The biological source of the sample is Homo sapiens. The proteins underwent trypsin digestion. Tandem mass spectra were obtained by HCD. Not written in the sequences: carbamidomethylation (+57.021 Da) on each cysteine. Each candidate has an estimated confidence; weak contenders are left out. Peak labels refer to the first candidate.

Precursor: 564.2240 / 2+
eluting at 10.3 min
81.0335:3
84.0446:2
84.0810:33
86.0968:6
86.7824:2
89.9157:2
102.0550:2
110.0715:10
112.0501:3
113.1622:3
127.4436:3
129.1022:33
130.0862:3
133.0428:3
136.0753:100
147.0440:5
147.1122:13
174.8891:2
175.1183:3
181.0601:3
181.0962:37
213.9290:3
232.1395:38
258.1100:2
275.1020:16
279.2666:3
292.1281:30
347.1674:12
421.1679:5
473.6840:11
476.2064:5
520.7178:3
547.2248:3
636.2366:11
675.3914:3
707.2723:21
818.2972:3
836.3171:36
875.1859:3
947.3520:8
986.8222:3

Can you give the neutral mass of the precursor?
Result 1126.433 Da; calc: (m/z − 1.00728) × 2.

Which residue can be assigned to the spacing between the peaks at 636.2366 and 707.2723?
The interval measures 71.0357 and matches alanine (A), residue mass 71.0371.

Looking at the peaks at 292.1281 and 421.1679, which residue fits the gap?
The step is 129.0398; glutamate (E) has residue mass 129.0426 and matches it.

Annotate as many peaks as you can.
imm. E-H2O = 84.0446, imm. E = 102.0550, imm. C(cam) = 133.0428, imm. Y = 136.0753, y1 = 175.1183, y2 = 232.1395, internal QE = 258.1100, b2-NH3 = 275.1020, b2 = 292.1281, y3 = 347.1674, b3 = 421.1679, y8-H2O^2+ = 473.6840, y4 = 476.2064, y5 = 636.2366, y6 = 707.2723, y7-H2O = 818.2972, y7 = 836.3171, y8-NH3 = 947.3520

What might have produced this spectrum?
YQEACEN(deam)GR
Posterior probability: 99%
Other contenders: none close

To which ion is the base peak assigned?
m/z 136.0753 represents imm. Y, namely the immonium ion of tyrosine.

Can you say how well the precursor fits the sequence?
Computed m/z 564.2247, giving -1.3 ppm error.